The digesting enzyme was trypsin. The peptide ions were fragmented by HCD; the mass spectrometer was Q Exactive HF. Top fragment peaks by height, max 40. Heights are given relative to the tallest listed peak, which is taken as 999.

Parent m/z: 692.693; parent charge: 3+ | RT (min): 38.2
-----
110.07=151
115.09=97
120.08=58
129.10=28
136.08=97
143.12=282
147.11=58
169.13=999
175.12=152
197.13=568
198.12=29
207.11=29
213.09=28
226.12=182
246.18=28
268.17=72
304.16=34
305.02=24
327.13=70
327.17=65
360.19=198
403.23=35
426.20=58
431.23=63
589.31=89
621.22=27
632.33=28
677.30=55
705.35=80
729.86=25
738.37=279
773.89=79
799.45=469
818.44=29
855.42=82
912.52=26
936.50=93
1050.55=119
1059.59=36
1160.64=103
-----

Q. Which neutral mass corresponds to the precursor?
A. Mass (neutral) 2075.057 Da, computed as (m/z − 1.00728) × 3.

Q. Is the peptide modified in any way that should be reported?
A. No, there is none to report.

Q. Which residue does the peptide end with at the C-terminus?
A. R = arginine.

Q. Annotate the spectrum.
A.
175.12	y1
304.16	y2
403.23	y3
589.31	y4
799.45	y6
936.50	y7
1050.55	y8
632.33	y10^2+
738.37	y12^2+
773.89	y13^2+
855.42	y14^2+
268.17	b3
729.86	y12-17^2+
143.12	a2
169.13	int. PV-28
197.13	int. PV
213.09	int. PD
327.13	int. PDN
360.19	int. PVY
426.20	int. PDNV
431.23	int. PVYA
677.30	int. PDNVNH
110.07	imm. H
136.08	imm. Y

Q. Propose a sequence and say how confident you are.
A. GIPVYAPDNVNHPLWVER
Reliability: 99%

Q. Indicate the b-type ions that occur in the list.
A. b3.

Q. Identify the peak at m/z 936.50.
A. m/z 936.50, ion y7, the last 7 residues (HPLWVER), charge 1+.

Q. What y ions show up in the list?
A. y1, y2, y3, y4, y6, y7, y8, y10, y12, y13 and y14.